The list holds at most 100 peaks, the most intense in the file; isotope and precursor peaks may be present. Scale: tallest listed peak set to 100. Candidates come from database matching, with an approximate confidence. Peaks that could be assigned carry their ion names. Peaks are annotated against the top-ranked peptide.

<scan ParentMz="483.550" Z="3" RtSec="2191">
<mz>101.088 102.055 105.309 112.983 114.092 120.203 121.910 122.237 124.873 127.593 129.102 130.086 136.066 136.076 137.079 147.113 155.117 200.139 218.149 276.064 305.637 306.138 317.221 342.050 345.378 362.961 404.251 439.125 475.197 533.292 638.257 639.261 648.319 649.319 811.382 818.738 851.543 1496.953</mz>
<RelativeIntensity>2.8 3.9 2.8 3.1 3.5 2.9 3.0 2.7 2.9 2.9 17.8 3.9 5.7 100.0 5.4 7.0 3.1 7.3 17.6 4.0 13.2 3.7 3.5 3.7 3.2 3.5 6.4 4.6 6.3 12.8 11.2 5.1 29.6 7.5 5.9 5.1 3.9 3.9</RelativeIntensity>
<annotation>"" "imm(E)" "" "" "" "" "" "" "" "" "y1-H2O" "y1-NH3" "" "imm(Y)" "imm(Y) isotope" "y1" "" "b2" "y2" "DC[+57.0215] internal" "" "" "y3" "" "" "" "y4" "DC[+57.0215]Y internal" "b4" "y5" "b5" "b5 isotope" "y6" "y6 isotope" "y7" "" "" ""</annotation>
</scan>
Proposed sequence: AKDC[+57.0215]YYDESVAK
Match confidence: almost certain
Molecular formula: C62H93N15O23S
Theoretical neutral mass: 1447.6289 Da
Organism: Homo sapiens
Neutral mass: 1447.628 Da
Order taken from the database: A1-K2, D3-C4

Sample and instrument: Species: Homo sapiens. Conditions of this sample: strain: OVCAR3; material: exosomes from cell culture; health: epithelial ovarian cancer; method: Q Exactive LC-MS/MS. Proteolysis was carried out with trypsin. Precursor fragmentation: HCD.